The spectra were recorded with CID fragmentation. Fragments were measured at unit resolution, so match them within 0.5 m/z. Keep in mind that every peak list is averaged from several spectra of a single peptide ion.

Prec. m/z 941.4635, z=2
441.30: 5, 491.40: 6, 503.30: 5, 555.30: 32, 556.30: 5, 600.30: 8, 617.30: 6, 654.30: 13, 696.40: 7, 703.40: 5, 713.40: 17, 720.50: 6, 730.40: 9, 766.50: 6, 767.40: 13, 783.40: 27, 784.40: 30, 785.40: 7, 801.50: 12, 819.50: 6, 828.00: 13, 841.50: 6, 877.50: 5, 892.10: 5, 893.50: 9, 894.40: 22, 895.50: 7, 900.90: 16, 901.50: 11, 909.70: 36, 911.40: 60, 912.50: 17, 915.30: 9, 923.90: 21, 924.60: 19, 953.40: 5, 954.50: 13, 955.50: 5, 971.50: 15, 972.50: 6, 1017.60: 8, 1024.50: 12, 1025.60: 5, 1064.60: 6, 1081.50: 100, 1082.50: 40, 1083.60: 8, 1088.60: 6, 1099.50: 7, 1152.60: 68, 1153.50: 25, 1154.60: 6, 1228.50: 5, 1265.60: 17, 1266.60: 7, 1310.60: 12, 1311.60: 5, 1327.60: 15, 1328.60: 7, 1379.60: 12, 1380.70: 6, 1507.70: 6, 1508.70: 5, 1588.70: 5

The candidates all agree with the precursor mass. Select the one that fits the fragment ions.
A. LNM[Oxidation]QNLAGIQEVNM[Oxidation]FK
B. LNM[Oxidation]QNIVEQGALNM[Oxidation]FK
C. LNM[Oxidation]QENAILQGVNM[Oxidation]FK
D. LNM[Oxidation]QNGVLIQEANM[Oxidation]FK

Choice A (LNM[Oxidation]QNLAGIQEVNM[Oxidation]FK). Matched b and y ions stand at 21 for A, 13 for B, 10 for C and 10 for D.

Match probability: 99%
Explained peaks:
ion	m/z
y3+	441.30
y4+	555.30
y5+	654.30
y7+	911.40
y8+	1024.50
y9+	1081.50
y10+	1152.60
y11+	1265.60
y12+	1379.60
y13+	1507.70
y14++	828.00
b4+	503.30
b5+	617.30
b6+	730.40
b7+	801.50
b9+	971.50
b10+	1099.50
b11+	1228.50
b12+	1327.60
b14+	1588.70
y7-NH3+	894.40
y9-NH3+	1064.60
b5-NH3+	600.30
b6-NH3+	713.40
b7-NH3+	784.40
b8-NH3+	841.50
b9-H2O+	953.40
b9-NH3+	954.50
b12-NH3+	1310.60
b7-H2O+ or y6+	783.40
y4+ iso1	556.30
b7-NH3+ iso1	785.40
y7-NH3+ iso1	895.50
y7+ iso1	912.50
b9-NH3+ iso1	955.50
b9+ iso1	972.50
y8+ iso1	1025.60
y9+ iso1	1082.50
y10+ iso1	1153.50
y11+ iso1	1266.60
b12-NH3+ iso1	1311.60
b12+ iso1	1328.60
y12+ iso1	1380.70
y13+ iso1	1508.70